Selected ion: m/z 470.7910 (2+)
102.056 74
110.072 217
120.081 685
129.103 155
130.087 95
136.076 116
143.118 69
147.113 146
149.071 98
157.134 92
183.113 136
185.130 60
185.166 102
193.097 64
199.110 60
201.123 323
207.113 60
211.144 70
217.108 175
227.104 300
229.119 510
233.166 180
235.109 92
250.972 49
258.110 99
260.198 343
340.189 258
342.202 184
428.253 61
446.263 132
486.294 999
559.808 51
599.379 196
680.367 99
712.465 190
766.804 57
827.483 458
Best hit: IDLLPEIK
Reliability: almost certain, 99%
Other candidates: none
Mods: none
Molecular formula: C44H77N9O13
Share of listed intensity explained: 62%
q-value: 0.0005
Observed mass: 939.567 Da
Annotated peaks:
147.113 → y1
260.198 → y2
486.294 → y4
599.379 → y5
712.465 → y6
827.483 → y7
229.119 → b2
342.202 → b3
129.103 → y1-H2O
130.087 → y1-NH3
201.123 → a2
199.110 → int(PE-CO)
211.144 → int(LP)
227.104 → int(PE)
340.189 → int(LPE)
102.056 → immonium E

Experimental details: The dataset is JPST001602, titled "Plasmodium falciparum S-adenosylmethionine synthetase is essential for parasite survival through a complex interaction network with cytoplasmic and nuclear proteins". The digest was prepared with trypsin. The method of fragmentation was HCD.